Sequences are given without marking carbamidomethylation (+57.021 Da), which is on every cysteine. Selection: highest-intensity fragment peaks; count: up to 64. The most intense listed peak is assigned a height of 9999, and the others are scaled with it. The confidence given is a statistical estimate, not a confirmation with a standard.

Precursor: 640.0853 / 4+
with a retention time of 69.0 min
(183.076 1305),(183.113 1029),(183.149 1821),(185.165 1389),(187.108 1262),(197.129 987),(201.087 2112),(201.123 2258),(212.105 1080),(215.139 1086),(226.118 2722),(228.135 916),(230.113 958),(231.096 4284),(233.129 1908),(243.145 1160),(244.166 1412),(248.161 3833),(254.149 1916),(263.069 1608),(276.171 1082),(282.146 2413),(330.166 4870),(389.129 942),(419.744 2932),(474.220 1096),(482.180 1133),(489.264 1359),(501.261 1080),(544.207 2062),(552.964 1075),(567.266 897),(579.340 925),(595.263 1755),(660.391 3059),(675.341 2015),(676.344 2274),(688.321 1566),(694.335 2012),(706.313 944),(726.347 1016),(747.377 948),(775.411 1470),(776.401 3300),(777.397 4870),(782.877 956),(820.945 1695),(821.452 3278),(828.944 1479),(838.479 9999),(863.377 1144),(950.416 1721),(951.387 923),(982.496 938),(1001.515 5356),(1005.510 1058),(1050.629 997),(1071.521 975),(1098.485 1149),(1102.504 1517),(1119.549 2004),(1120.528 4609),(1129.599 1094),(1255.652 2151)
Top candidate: EAVM[+15.9949]DINKPGPLFKPEN[+0.9840]GLLETK
Probability correct: 80%
Lower-ranked matches: EAVMDINKP[+15.9949]GPLFKPEN[+0.9840]GLLETK, 5%
Protein match: Vitamin K-dependent protein S (PROS1, P07225)
Marked peaks (best match):
y2 248.161
y6 660.391
y7 775.411
y9 1001.515
y9++ 501.261
y10 1129.599
y15++ 820.945
b2 201.087
b10 1071.521
b2-H2O 183.076
b3-H2O 282.146
b5-H2O 544.207
y15++ isotope 821.452

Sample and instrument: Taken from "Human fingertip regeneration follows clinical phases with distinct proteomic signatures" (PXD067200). The sample was sourced from Homo sapiens. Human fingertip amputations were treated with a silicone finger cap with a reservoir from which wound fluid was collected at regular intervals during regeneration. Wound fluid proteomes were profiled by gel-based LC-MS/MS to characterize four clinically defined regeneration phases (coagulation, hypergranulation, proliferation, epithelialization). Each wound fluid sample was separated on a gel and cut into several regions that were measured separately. Recorded for this sample: material: wound fluid; clinical group: fingertip amputation wound; treatment: silicone finger cap. Digestion enzyme: trypsin. Recorded on Q Exactive HF.